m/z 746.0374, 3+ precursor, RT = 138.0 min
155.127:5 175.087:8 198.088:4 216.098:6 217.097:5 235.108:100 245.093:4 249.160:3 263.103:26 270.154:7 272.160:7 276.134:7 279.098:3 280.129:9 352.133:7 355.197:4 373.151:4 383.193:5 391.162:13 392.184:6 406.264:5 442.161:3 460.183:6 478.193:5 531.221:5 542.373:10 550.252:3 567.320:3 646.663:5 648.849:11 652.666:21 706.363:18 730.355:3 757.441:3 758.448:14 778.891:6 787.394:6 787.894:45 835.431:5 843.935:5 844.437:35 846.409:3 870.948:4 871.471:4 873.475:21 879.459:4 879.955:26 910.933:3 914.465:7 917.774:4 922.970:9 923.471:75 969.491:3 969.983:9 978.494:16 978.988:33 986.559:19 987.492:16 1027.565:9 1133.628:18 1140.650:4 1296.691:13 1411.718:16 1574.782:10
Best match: DFQSALYDYFIDTDK[Label:13C(6)15N(2)]K[Label:13C(6)15N(2)]DK[Label:13C(6)15N(2)] (very strong)
PTMs: a heavy SILAC label on K15, a heavy SILAC label on K16 and a heavy SILAC label on K18; Molecular formula: C83[13C]18H146N16[15N]6O34; Theoretical neutral mass: 2235.0798 Da; Precursor mass error: +4.7 ppm; Intensity explained: 82%; Precursor neutral mass: 2235.090 Da; Order taken from the database: D1-F2, T13-D14
Peak annotations: a2 235.108, y15++ 923.471, y12++ 787.894, y13++ 844.437, y16-NH3++ 978.988, b2 263.103, y14++ 879.955, y7 873.475, y8 986.559, y9 1133.628, y11++ 706.363, y11 1411.718, y16-H2O++ 978.494, y16++ 987.492, y6 758.448, y10 1296.691, b3 391.162, y10++ 648.849, y4 542.373, y12 1574.782, SAL internal 272.160, y15-H2O++ 914.465, y2 270.154, FQ internal 276.134, b4-H2O 460.183, LYD internal 392.184, y12-H2O++ 778.891, QS internal 216.098, y3 406.264, y1 155.127, b5-H2O 531.221, y13-H2O++ 835.431, b4 478.193, QS-H2O internal 198.088, y14-H2O++ 870.948, b3-H2O 373.151, b2-H2O 245.093, YDY internal 442.161, y9++ 567.320, YD internal 279.098

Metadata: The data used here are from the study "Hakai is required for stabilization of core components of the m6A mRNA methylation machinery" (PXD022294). The biological source of the sample is Drosophila melanogaster. Recorded for this sample: strain: S2R+; material: cells; silac mix: Hakai knockdown (heavy) vs lacZ control knockdown (light), forward. The digest was prepared with trypsin. Instrument and fragmentation method: Q Exactive Plus, HCD.